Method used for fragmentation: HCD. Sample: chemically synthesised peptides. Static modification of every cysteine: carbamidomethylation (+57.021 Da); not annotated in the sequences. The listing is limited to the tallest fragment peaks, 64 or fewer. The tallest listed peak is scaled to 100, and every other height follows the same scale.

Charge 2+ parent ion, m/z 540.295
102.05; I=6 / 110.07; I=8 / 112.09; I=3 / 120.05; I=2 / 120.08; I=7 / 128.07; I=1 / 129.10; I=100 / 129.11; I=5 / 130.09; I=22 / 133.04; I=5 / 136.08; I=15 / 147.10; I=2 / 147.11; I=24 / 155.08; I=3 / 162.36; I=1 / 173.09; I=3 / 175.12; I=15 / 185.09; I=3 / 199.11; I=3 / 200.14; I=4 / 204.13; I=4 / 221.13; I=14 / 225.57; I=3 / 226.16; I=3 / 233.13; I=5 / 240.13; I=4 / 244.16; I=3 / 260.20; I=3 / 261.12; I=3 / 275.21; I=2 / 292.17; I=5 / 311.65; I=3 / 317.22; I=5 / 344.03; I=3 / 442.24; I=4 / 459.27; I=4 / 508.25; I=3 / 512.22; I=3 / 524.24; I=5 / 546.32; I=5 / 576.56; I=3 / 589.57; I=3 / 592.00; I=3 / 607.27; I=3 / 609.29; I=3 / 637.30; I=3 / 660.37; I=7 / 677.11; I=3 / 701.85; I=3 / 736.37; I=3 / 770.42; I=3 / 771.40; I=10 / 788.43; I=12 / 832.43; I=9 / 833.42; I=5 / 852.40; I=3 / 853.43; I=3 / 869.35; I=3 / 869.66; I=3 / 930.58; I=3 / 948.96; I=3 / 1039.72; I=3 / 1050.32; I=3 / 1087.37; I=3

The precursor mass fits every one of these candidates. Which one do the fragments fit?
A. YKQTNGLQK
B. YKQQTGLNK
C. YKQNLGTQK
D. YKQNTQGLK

D, namely YKQNTQGLK.

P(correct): 0.99
Assignments:
129.10: y1-H2O+
130.09: y1-NH3+
136.08: imm Y
147.11: y1+
260.20: y2+
292.17: b2+
317.22: y3+
546.32: y5+
660.37: y6+
770.42: y7-H2O+
771.40: y7-NH3+
788.43: y7+